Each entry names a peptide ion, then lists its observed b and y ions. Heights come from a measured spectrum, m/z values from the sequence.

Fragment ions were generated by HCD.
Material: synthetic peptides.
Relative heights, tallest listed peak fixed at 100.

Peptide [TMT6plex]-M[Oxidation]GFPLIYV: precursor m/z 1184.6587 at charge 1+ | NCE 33
1067.58(15) "b7"
904.52(33) "b6"
791.43(49) "b5"
751.44(3) "y6"
678.35(7) "b4"
604.37(18) "y5"
581.30(100) "b3"
434.23(23) "b2"
394.23(3) "y3"
377.21(21) "b1"
281.15(4) "y2"

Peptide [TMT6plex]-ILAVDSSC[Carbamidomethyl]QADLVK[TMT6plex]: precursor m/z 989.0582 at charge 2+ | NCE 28
1634.86(10) "y13"
1601.84(13) "b13"
1521.78(10) "y12"
1502.77(9) "b12"
1450.74(10) "y11"
1389.69(20) "b11"
1351.67(21) "y10"
1274.66(4) "b10"
1236.65(38) "y9"
1203.62(6) "b9"
1149.61(9) "y8"
1075.57(6) "b8"
1062.58(10) "y7"
915.53(11) "b7"
902.55(9) "y6"
828.50(12) "b6"
817.93(3) "y13++"
774.49(15) "y5"
741.47(87) "b5"
703.46(20) "y4"
626.44(57) "b4"
588.43(81) "y3"
527.38(53) "b3"
475.34(30) "y2"
456.34(53) "b2"
376.28(100) "y1"
343.25(73) "b1"

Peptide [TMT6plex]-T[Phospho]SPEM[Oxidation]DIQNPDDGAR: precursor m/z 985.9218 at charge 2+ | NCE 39
1100.50(4) "y10"
985.47(22) "y9"
872.39(5) "y8"
744.33(6) "y7"
724.31(2) "b4"
630.28(15) "y6"
533.23(1) "y5"
498.22(4) "b2"
418.20(34) "y4"
411.18(12) "b1"
303.18(100) "y3"
246.16(2) "y2"
175.12(19) "y1"

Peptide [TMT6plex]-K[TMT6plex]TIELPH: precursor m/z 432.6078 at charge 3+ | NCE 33
930.60(2) "b4"
570.87(3) "b6++"
522.35(58) "b5++"
465.80(100) "b4++"
401.28(11) "b3++"
344.74(4) "b2++"
294.22(1) "b1++"
253.13(15) "y2"
156.08(13) "y1"

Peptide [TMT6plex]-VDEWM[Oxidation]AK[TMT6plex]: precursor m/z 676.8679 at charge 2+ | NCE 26
1024.50(38) "y6"
977.46(13) "b6"
909.47(47) "y5"
906.42(13) "b5"
780.43(25) "y4"
759.39(24) "b4"
594.35(17) "y3"
573.31(51) "b3"
447.31(30) "y2"
444.27(100) "b2"
376.28(32) "y1"
329.24(52) "b1"

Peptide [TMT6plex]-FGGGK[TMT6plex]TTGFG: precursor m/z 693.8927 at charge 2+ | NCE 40
1010.55(66) "y9"
953.53(22) "y8"
896.50(10) "y7"
839.48(11) "y6"
656.38(10) "b9++"
582.84(39) "b8++"
554.33(31) "b7++"
548.30(27) "b4"
503.81(28) "b6++"
491.28(30) "b3"
453.28(28) "b5++"
434.26(43) "b2"
381.18(2) "y4"
377.24(100) "b1"
280.13(3) "y3"
223.11(14) "y2"

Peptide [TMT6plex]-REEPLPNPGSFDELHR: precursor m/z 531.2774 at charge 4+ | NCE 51
1065.59(4) "b7"
1057.51(1) "y9"
960.45(5) "y8"
903.43(5) "y7"
854.49(17) "b5"
816.40(6) "y6"
741.41(9) "b4"
669.33(18) "y5"
644.36(16) "b3"
610.34(3) "b9++"
554.30(29) "y4"
533.30(40) "b7++"
515.31(8) "b2"
476.28(25) "b6++"
427.75(76) "b5++"
425.26(20) "y3"
386.27(10) "b1"
371.21(100) "b4++"
322.68(79) "b3++"
312.18(19) "y2"
258.16(16) "b2++"
193.64(9) "b1++"
175.12(67) "y1"
156.59(4) "y2++"

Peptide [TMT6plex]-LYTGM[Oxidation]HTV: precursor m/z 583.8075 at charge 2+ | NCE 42
811.42(8) "b5"
664.39(44) "b4"
607.37(9) "b3"
506.32(11) "b2"
356.19(3) "y3"
343.25(17) "b1"
219.13(6) "y2"
118.09(1) "y1"
110.07(100) "Imm-H"

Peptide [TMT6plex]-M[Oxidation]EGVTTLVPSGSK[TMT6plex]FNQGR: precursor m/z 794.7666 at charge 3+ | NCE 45
1720.95(3) "y14"
1619.91(3) "y13"
1518.86(5) "y12"
1405.77(12) "y11"
1306.71(100) "y10"
1260.67(2) "b10"
1209.65(13) "y9"
1122.62(10) "y8"
1104.59(3) "b17++"
1076.59(6) "b8"
1065.60(4) "y7"
978.57(7) "y6"
977.52(3) "b7"
910.52(2) "y15++"
864.43(14) "b6"
810.46(4) "y13++"
763.39(16) "b5"
759.93(3) "y12++"
703.39(5) "y11++"
662.34(27) "b4"
653.86(42) "y10++"
621.31(17) "y5"
605.33(5) "y9++"
563.27(35) "b3"
561.81(6) "y8++"
533.30(2) "y7++"
506.25(14) "b2"
489.79(4) "y6++"
474.24(16) "y4"
377.21(13) "b1"
360.20(14) "y3"
232.14(13) "y2"
175.12(33) "y1"

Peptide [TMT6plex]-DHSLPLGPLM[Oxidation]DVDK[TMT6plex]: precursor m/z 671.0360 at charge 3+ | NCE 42
965.52(1) "y6"
949.53(7) "b7"
892.51(6) "b6"
852.43(5) "y5"
779.42(7) "b5"
705.40(31) "y4"
682.37(70) "b4"
590.37(35) "y3"
569.29(80) "b3"
531.79(2) "y7++"
523.80(3) "b8++"
491.30(61) "y2"
483.26(7) "y6++"
482.26(39) "b2"
475.27(8) "b7++"
446.76(2) "b6++"
426.72(2) "y5++"
390.22(10) "b5++"
376.28(100) "y1"
345.20(39) "b1"
341.69(26) "b4++"
285.15(32) "b3++"
241.63(14) "b2++"

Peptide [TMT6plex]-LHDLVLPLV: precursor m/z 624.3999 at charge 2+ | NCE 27
920.58(84) "b6"
807.49(31) "b5"
708.42(7) "b4"
595.34(6) "b3"
565.86(9) "b8++"
509.32(20) "b7++"
480.31(1) "b2"
460.79(29) "b6++"
441.31(12) "y4"
404.25(37) "b5++"
354.72(17) "b4++"
328.22(100) "y3"
231.17(5) "y2"

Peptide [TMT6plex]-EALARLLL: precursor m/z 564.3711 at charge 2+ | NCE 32
769.53(46) "y7"
614.37(22) "b4"
543.33(52) "b3"
514.37(5) "y4"
498.82(90) "b7++"
442.28(35) "b6++"
430.25(21) "b2"
385.74(100) "b5++"
359.21(41) "b1"
245.19(23) "y2"
132.10(7) "y1"

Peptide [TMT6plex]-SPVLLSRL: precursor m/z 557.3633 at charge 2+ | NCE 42
826.52(17) "b6"
797.52(51) "y7"
739.49(30) "b5"
700.47(10) "y6"
626.41(100) "b4"
601.40(13) "y5"
513.32(81) "b3"
491.82(24) "b7++"
488.32(15) "y4"
414.26(6) "b2"
375.24(12) "y3"
317.20(72) "b1"
301.21(4) "y5++"
288.20(8) "y2"
132.10(8) "y1"

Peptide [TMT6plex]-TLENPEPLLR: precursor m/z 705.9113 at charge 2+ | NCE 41
1123.62(2) "b8"
1080.60(11) "y9"
1010.54(2) "b7"
967.52(10) "y8"
913.48(30) "b6"
838.48(24) "y7"
784.44(7) "b5"
724.44(26) "y6"
687.39(100) "b4"
627.38(2) "y5"
573.34(57) "b3"
498.34(96) "y4"
444.30(29) "b2"
401.29(2) "y3"
331.22(48) "b1"
288.20(10) "y2"
175.12(74) "y1"